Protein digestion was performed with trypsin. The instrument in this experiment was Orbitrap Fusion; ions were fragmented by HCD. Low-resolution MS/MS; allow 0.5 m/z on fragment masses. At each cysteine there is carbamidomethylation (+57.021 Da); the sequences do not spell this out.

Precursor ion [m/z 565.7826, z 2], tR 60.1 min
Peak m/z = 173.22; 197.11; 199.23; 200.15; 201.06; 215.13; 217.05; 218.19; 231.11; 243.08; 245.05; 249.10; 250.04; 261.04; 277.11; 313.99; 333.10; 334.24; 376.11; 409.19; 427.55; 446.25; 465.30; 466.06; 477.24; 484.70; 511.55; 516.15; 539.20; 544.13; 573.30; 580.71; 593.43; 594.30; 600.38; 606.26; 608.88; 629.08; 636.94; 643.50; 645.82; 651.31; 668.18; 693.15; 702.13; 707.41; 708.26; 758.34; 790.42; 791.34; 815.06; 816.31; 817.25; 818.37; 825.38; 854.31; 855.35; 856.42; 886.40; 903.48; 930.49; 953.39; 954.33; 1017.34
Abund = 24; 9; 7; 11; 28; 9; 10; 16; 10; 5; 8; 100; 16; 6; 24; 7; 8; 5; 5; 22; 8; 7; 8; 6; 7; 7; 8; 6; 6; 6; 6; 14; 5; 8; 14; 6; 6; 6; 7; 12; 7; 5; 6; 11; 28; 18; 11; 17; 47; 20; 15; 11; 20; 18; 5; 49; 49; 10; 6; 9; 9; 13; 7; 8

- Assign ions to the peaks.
  218.19 = y2 +AK | 333.10 = y3 +D | 446.25 = y4 +L | 593.43 = y5 +M(+15.99) | 707.41 = y6 +N | 854.31 = y7 +F | 1017.34 = y8 +Y | 277.11 = b2 +LY | 200.15 = y2-H2O | 201.06 = y2-NH3 | 668.18 = b5-NH3 | 249.10 = a2

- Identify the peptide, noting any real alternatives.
  LYFNM(+15.99)LDAK
Certainty: secure
Other candidates: n/a